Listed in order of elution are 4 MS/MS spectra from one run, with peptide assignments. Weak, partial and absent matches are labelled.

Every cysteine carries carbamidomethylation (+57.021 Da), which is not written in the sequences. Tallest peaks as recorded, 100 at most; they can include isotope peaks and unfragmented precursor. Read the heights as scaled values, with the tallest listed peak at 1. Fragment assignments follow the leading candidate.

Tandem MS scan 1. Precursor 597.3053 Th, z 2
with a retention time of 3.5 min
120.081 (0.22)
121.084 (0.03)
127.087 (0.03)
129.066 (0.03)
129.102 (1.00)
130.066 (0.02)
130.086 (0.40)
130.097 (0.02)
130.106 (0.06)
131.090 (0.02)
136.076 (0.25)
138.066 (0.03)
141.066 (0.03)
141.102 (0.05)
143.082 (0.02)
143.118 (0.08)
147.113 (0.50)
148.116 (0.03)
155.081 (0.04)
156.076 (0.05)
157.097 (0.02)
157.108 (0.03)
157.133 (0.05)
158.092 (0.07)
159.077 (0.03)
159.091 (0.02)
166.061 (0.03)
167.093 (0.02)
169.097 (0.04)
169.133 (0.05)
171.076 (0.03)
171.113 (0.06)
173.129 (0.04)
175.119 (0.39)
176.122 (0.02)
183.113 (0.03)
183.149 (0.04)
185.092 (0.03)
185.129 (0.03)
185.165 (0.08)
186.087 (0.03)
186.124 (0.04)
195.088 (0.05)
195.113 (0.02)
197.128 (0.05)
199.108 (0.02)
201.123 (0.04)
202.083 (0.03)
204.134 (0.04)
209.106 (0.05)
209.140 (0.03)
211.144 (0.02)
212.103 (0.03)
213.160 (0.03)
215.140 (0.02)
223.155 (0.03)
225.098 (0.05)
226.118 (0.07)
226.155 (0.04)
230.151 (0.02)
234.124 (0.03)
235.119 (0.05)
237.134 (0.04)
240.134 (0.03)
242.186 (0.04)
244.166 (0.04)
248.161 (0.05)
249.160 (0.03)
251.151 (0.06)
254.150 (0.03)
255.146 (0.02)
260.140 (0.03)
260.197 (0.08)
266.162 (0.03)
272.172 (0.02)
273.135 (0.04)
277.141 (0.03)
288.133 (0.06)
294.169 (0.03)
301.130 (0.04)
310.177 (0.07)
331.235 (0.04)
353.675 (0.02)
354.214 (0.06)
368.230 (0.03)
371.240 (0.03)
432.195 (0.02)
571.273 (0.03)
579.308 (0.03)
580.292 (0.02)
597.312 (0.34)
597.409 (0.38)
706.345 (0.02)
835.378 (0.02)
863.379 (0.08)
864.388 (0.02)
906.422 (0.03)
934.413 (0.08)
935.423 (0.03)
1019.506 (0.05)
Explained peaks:
ion	m/z
y1-H2O	129.102
y1-NH3	130.086
y1-NH3 13C	131.090
imm. Y	136.076
y1	147.113
y1 13C	148.116
y2-H2O	242.186
y2	260.197
b2-NH3	277.141
b2	294.169
y3	331.235
b6 2+	432.195
b4	571.273
a6	835.378
b6	863.379
b6 13C	864.388
a7	906.422
b7	934.413
b7 13C	935.423
Hits:
* HRYNYEALK (60%)
* something unlisted (40%)

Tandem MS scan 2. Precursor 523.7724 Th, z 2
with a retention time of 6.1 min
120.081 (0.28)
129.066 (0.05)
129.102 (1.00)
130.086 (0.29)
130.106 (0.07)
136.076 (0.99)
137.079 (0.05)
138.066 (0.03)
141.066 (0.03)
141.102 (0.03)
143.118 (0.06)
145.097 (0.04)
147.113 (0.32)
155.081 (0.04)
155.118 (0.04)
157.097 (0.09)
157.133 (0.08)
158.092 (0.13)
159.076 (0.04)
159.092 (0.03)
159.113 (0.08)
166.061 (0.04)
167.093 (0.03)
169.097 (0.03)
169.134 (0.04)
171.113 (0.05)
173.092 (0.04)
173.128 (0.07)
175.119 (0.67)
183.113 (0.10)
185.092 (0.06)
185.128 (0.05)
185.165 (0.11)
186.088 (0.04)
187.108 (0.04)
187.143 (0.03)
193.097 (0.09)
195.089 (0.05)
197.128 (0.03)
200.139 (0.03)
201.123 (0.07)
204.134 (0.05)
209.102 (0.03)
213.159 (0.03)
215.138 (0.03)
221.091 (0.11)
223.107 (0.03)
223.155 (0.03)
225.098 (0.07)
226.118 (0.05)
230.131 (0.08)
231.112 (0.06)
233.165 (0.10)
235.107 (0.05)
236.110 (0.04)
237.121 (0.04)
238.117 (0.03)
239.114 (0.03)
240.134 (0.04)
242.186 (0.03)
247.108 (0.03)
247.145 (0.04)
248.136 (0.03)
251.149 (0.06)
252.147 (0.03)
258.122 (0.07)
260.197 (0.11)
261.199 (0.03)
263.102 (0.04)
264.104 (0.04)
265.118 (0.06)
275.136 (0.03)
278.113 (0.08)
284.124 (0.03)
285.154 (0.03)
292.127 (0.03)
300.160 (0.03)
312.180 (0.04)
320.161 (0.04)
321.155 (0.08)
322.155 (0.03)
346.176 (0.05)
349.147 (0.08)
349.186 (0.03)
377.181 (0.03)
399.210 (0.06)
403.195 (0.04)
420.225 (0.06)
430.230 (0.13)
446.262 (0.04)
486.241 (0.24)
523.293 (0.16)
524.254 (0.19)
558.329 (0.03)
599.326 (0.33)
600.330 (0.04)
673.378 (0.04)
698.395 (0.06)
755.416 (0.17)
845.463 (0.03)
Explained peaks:
ion	m/z
b2	129.066
imm. Y	136.076
imm. Y 13C	137.079
y1-NH3	158.092
y1	175.119
internal GYG	278.113
b3	292.127
y2	312.180
internal YGV	320.161
a4	321.155
b4	349.147
internal GYGV	377.181
y3	399.210
y4	486.241
y5	599.326
y5 13C	600.330
y6	698.395
y7	755.416
Hits:
* AGYGVISSHR (99%)

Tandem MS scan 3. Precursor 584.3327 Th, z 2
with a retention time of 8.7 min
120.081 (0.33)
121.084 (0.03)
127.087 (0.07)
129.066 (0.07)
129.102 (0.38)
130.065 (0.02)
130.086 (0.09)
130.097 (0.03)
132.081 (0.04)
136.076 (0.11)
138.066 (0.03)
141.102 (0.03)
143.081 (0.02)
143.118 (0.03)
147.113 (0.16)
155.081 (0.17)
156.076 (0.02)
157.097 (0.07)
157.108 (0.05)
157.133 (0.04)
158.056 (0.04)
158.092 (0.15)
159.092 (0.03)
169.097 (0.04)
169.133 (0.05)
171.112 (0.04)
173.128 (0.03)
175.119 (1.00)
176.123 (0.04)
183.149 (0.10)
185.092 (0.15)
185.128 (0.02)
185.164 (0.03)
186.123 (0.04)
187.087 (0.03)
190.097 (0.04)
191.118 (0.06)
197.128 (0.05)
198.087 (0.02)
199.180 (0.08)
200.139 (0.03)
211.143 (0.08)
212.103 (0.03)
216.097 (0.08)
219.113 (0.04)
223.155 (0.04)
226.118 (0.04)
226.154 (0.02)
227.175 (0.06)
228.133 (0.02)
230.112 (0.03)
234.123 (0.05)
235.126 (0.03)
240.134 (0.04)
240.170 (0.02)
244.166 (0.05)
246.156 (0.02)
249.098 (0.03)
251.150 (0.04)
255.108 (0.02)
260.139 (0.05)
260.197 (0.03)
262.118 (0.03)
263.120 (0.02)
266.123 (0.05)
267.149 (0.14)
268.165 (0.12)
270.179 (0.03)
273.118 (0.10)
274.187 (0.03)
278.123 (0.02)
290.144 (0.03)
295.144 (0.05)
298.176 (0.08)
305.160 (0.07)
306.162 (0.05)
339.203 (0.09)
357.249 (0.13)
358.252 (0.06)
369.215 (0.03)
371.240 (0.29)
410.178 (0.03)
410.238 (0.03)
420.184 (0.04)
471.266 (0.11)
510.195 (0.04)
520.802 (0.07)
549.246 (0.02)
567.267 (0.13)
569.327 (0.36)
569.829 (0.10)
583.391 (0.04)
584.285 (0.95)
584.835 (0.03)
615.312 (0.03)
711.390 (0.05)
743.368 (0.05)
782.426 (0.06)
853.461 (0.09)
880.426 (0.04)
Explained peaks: nothing assigned
Hits: no peptide assigned

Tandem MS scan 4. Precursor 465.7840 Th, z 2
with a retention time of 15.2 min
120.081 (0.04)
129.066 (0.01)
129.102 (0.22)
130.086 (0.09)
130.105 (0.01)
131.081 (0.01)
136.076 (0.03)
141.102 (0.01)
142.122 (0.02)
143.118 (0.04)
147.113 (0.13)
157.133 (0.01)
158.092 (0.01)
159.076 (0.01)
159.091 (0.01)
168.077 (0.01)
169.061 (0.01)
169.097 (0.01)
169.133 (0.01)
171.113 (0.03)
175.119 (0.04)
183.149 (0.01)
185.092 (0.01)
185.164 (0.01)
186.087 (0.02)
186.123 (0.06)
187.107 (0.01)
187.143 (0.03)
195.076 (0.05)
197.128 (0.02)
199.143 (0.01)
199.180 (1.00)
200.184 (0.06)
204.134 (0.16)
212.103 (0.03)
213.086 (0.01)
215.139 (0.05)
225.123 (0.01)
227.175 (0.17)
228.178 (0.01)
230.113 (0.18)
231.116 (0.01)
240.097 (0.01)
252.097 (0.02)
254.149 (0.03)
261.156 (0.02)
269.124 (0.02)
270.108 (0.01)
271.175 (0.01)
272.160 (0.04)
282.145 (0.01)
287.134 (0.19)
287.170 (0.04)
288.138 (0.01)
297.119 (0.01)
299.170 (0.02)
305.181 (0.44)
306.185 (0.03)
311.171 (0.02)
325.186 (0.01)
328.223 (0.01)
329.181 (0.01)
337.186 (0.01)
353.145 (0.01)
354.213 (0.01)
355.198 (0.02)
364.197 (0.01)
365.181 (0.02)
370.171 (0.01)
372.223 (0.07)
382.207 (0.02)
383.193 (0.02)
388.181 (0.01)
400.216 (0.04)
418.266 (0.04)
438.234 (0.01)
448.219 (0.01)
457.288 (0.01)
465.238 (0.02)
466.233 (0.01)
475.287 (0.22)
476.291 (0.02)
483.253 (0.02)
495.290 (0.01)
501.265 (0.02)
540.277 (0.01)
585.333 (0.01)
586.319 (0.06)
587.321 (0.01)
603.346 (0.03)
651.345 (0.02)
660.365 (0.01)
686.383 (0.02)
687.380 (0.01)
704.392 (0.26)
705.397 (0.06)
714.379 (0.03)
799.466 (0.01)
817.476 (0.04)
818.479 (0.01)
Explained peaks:
ion	m/z
y1-H2O	129.102
y1-NH3	130.086
y1-H2O 13C	130.105
internal TG-CO	131.081
internal GI-CO	143.118
y1	147.113
internal QG-CO	158.092
internal TG	159.076
internal GI	171.113
internal QG	186.087
y2-H2O	186.123
y2-NH3	187.107
internal IT-CO	187.143
internal IT-H2O	197.128
a2	199.180
a2 13C	200.184
y2	204.134
internal TQ-H2O	212.103
internal IT	215.139
b2	227.175
b2 13C	228.178
internal TQ	230.113
internal TQ 13C	231.116
internal GIT-H2O	254.149
internal TQG-H2O	269.124
internal GIT	272.160
internal TQG	287.134
y3-H2O	287.170
internal TQG 13C	288.138
internal QGI	299.170
y3	305.181
y3 13C	306.185
b3	328.223
internal GITG	329.181
internal ITQG	400.216
y4	418.266
y5	475.287
y5 13C	476.291
b5-H2O	495.290
y6-H2O	585.333
y6-NH3	586.319
y6-NH3 13C	587.321
y6	603.346
y7-H2O	686.383
y7-H2O 13C	687.380
y7	704.392
y7 13C	705.397
y8-H2O	799.466
y8	817.476
y8 13C	818.479
Hits:
* IITQGITGK (99%)

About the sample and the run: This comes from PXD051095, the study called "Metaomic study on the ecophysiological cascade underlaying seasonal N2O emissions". Sample conditions: organism: wastewater treatment plant microbial community; extract: total protein, tryptic peptides. Enzyme: trypsin. Acquired on Q Exactive Plus with HCD.